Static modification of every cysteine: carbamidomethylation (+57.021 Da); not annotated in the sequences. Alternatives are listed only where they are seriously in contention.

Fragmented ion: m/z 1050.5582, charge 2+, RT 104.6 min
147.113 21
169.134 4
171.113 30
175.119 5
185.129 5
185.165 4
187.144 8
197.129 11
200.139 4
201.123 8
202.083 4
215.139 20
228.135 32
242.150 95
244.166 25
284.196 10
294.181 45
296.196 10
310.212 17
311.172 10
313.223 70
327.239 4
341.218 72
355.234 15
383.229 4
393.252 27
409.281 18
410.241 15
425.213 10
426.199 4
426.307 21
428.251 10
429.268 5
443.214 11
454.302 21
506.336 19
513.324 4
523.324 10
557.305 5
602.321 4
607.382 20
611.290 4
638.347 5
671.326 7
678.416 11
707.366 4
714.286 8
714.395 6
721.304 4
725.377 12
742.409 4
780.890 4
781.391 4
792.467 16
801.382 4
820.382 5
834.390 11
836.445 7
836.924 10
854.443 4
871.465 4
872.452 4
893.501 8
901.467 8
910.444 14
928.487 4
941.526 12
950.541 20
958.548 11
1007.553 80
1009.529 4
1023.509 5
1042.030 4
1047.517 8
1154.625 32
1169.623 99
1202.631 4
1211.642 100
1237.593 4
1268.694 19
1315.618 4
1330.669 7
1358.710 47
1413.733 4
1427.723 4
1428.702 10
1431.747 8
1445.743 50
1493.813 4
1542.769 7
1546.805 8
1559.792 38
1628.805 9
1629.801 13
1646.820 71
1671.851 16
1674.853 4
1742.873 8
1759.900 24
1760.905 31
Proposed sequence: LGAVLSNSFGFGGTNATLVFK
Reliability: 99%
Modifications: none | Elemental formula: C97H150N24O28 | Backbone bonds with an ion: 18 of 20 | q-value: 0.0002 | Observed mass: 2099.102 Da | Residues the ladder does not order: L1-G2
What each peak is:
- y12+, 1211.642
- b3+, 242.150
- y10+, 1007.553
- b4+, 341.218
- y16+, 1646.820
- a4+, 313.223
- y14+, 1445.743
- y13+, 1358.710
- y2+, 294.181
- y15+, 1559.792
- y11+, 1154.625
- GAV internal, 228.135
- y17+ isotope, 1760.905
- b2+, 171.113
- y3+, 393.252
- y17+, 1759.900
- b5+, 454.302
- a5+, 426.307
- y1+, 147.113
- TL internal, 215.139
- y5+, 607.382
- y4+, 506.336
- y7+, 792.467
- y16-NH3+, 1629.801
- b8-NH3+, 725.377
- TL-H2O internal, 197.129
- y6+, 678.416
- AVL internal, 284.196
- b6-H2O+, 523.324
- y16-H2O+, 1628.805
- y8+, 893.501
- LS internal, 201.123
- TL-CO internal, 187.144
- y17-NH3+, 1742.873
- y15-NH3+, 1542.769
- b7-NH3+, 638.347
- y14-H2O+, 1427.723
- b9-NH3+, 872.452
- SN internal, 202.083
- b10-H2O+, 928.487
- b8+, 742.409
- b9-H2O+, 871.465

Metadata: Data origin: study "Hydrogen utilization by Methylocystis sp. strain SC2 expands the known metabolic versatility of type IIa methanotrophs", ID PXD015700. The sample analysed here came from Methylocystis hydrogenophila. Recorded for this sample: strain: SC2; material: cells. Proteins were cut into peptides with trypsin. Spectrometer: Q Exactive.